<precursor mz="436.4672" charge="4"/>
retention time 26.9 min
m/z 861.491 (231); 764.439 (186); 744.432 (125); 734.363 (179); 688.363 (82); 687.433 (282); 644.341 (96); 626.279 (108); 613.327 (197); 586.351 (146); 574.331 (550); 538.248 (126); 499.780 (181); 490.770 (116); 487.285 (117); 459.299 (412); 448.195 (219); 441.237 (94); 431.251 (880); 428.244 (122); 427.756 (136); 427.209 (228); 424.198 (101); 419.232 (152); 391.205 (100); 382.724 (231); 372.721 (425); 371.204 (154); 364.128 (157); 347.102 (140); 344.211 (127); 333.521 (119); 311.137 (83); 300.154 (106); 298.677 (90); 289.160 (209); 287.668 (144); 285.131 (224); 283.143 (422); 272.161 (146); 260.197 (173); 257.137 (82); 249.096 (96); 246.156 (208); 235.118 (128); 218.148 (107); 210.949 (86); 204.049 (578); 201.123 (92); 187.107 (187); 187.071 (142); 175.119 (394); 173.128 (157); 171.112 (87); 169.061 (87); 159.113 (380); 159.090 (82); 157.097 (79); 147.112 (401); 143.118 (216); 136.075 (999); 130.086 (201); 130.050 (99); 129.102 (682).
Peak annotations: y1 175.119, y2 289.160, y7(2+) 424.198
Peptide candidates:
1) LQHFQELGEEKDNR, low, 60%
Observed mass: 1741.840 Da

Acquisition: Taxon: Homo sapiens. Experimental condition: strain: HEK293; material: cell lysate; extract: GFP-Trap affinity pull-down. Protein cleavage by trypsin. MS/MS on Q Exactive HF-X, fragmentation by HCD.